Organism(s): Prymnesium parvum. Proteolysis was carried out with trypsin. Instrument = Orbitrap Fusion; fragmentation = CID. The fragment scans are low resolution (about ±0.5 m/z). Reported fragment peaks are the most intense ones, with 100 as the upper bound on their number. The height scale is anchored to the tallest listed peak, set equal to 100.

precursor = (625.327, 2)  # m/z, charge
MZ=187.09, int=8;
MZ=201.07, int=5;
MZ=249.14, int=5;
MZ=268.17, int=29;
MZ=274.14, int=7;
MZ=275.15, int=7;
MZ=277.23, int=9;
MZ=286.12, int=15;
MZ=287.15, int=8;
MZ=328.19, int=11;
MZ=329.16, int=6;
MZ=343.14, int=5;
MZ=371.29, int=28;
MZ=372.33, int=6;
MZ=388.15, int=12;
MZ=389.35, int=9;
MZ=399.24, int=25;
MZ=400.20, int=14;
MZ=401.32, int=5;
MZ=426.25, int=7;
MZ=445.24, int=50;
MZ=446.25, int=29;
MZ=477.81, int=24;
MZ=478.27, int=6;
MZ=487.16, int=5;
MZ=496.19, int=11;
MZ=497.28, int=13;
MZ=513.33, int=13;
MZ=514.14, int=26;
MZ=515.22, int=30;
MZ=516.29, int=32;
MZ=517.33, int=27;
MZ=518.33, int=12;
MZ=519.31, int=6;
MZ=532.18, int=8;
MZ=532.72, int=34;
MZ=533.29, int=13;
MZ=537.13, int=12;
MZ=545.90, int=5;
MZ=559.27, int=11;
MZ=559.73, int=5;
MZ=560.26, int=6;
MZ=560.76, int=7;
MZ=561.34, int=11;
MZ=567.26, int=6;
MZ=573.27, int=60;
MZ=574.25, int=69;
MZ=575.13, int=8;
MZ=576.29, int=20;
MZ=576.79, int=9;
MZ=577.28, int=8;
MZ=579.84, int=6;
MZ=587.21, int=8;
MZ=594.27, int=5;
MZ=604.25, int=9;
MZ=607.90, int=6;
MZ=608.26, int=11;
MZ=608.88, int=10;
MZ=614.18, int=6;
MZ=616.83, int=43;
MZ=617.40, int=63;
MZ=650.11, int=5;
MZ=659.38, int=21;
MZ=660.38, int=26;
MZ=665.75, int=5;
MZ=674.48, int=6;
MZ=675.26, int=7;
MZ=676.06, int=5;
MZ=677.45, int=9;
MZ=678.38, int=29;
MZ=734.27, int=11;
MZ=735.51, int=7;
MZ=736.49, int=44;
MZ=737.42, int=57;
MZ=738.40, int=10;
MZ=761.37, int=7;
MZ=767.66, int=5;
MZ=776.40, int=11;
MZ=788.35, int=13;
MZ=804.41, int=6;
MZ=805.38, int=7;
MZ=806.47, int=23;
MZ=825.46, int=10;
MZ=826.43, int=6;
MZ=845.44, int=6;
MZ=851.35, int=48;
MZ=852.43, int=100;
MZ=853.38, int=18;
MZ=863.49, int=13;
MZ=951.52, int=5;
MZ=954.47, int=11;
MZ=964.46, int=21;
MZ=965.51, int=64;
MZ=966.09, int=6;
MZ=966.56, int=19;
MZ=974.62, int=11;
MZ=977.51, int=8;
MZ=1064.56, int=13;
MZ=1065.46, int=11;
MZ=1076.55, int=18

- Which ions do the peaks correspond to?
  274.14: y2, 388.15: y3, 445.24: y4, 516.29: y5, 573.27: y6, 736.49: y7, 851.35: y8, 426.25: y8^2, 964.46: y9, 532.72: y10^2, 187.09: b2, 286.12: b3, 399.24: b4, 514.14: b5, 677.45: b6, 734.27: b7, 805.38: b8, 268.17: b3-H2O, 496.19: b5-H2O, 659.38: b6-H2O

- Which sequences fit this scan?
  VSVLDYGAGNVR
Est. probability: 99%